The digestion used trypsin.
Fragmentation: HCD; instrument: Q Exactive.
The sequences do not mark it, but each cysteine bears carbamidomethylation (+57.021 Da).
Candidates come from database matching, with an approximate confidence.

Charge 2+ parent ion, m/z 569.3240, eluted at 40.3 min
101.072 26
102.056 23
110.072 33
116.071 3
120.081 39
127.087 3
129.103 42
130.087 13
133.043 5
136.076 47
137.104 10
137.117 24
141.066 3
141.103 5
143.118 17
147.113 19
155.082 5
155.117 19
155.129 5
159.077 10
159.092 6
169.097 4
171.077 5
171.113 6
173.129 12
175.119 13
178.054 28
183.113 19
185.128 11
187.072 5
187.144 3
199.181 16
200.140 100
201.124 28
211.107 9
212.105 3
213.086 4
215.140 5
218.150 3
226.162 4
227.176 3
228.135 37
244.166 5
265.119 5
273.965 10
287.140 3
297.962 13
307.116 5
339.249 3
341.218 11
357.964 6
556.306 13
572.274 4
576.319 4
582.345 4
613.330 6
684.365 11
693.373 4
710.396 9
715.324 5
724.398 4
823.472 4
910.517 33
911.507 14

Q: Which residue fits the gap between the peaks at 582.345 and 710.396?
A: Gap of 128.051 observed, consistent with residue mass 128.059 for glutamine (Q).

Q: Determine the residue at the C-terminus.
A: K, lysine.

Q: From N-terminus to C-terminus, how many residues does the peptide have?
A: Length: 10 residues.

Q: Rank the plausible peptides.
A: NLSLQNEIAK[Label:13C(6)15N(2)]
Probability: 99%

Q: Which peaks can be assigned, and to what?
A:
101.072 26 imm. Q
102.056 23 imm. E
110.072 33 none
116.071 3 none
120.081 39 none
127.087 3 none
129.103 42 none
130.087 13 none
133.043 5 none
136.076 47 none
137.104 10 none
137.117 24 y1-H2O
141.066 3 none
141.103 5 none
143.118 17 none
147.113 19 none
155.082 5 none
155.117 19 none
155.129 5 y1
159.077 10 none
159.092 6 none
169.097 4 none
171.077 5 none
171.113 6 none
173.129 12 none
175.119 13 none
178.054 28 none
183.113 19 none
185.128 11 none
187.072 5 none
187.144 3 none
199.181 16 none
200.140 100 a2
201.124 28 none
211.107 9 b2-NH3
212.105 3 none
213.086 4 none
215.140 5 none
218.150 3 none
226.162 4 y2
227.176 3 none
228.135 37 b2
244.166 5 none
265.119 5 none
273.965 10 none
287.140 3 none
297.962 13 none
307.116 5 none
339.249 3 y3
341.218 11 none
357.964 6 none
556.306 13 b5
572.274 4 none
576.319 4 none
582.345 4 y5
613.330 6 none
684.365 11 none
693.373 4 y6-NH3
710.396 9 y6
715.324 5 none
724.398 4 none
823.472 4 y7
910.517 33 y8
911.507 14 none

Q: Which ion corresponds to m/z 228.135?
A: At m/z 228.135: b2, corresponding to the first 2 residues (NL), charge 1+.

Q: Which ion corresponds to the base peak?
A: m/z 200.140 represents a2, namely the first 2 residues (NL), charge 1+, minus CO.